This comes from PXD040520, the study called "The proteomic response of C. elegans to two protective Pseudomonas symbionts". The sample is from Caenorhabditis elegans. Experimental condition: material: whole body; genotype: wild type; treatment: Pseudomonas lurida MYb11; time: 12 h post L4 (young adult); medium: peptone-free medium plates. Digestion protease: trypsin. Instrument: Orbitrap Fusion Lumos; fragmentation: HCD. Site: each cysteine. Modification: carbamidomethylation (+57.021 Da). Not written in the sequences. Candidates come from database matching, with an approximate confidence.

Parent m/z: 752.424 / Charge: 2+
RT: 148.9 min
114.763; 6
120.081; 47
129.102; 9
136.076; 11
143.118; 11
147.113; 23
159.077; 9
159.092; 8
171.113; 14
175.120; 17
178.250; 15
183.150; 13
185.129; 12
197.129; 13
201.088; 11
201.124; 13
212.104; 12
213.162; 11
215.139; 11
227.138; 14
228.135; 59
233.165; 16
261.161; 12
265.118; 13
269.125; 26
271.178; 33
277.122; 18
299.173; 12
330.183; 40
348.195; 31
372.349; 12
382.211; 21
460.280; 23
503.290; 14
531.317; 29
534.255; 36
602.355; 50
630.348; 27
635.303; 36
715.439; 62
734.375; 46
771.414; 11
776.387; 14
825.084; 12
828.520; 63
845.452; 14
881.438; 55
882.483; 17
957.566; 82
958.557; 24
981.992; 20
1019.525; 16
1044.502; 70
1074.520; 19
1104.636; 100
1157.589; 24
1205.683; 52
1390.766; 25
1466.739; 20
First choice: LGGATFEILAAEALK (99%)
Calculated mass: 1502.8344 Da; Explained intensity: 53%; Bonds covered: 12 of 14; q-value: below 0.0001; Species: Caenorhabditis elegans; Stretches of unproven order: E12-L14
Annotation: 120.081 -> imm(F), 129.102 -> y1-18, 143.118 -> a2, 147.113 -> y1, 171.113 -> b2, 185.129 -> int(LA), 201.088 -> int(AE), 228.135 -> b3, 271.178 -> a4, 277.122 -> int(FE), 299.173 -> b4, 382.211 -> b5-18, 460.280 -> y4, 503.290 -> int(FEIL), 531.317 -> y5, 602.355 -> y6, 630.348 -> y12-17^2, 715.439 -> y7, 771.414 -> b8-18, 828.520 -> y8, 957.566 -> y9, 1104.636 -> y10, 1205.683 -> y11, 1390.766 -> y14